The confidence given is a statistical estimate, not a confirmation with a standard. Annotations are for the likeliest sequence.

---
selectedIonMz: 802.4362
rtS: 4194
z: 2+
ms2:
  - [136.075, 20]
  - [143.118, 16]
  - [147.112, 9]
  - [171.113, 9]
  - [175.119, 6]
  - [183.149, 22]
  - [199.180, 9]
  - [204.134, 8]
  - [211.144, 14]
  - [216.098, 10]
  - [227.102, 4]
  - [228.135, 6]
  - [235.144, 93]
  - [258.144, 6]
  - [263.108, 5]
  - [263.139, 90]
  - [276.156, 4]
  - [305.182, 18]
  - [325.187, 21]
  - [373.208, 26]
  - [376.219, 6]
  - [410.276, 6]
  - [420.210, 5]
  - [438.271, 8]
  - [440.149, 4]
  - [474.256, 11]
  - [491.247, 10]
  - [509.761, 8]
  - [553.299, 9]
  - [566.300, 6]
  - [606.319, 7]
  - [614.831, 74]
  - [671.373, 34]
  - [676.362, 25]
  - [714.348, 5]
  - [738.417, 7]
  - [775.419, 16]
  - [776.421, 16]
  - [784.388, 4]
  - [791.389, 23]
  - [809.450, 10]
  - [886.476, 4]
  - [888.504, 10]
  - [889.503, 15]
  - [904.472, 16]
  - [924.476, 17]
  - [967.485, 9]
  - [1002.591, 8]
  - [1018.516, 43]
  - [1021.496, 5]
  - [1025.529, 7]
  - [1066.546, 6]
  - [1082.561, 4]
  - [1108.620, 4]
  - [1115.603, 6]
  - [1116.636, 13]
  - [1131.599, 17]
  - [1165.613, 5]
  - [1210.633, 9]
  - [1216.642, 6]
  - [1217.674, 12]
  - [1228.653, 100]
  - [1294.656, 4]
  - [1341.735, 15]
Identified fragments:
y1 +K: 147.112
y2 +G: 204.134
y3 +T: 305.182
y4 +D: 420.210
y5 +A: 491.247
y6 +K(cam): 676.362
y7 +D: 791.389
y8 +I: 904.472
y9 +N: 1018.516
y9(2+): 509.761
y10 +L: 1131.599
y10(2+): 566.300
y11 +P: 1228.653
y11(2+): 614.831
y12 +L: 1341.735
y12(2+): 671.373
b2 +YV: 263.139
b3 +L: 376.219
y11-H2O: 1210.633
y11-NH3(2+): 606.319
a2: 235.144
LP-CO internal: 183.149
LP internal: 211.144
LN internal: 228.135
PLN internal: 325.187
LPLN internal: 438.271
PLNID internal: 553.299
PLNIDK(cam) internal: 738.417
imm(Y): 136.075
Potential peptides:
1. YVLPLNIDK(cam)ADTGK	fairly confident, 90%
Mods: carbamidomethylation on K9 | Elemental formula: C72H118N18O23 | Error: -2.4 ppm | Matched intensity: 70% | Backbone bonds with an ion: 12 of 13 | Residues whose order the peaks leave open: Y1-V2

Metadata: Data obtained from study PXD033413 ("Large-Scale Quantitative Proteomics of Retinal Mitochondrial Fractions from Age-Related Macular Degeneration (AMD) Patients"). The sample was taken from Homo sapiens. Experimental condition: material: retinal pigment epithelium, organelle-enriched fraction; clinical group: early AMD (Minnesota Grading System stage 2). The protease here was trypsin. Analysis was carried out on Orbitrap Fusion Lumos.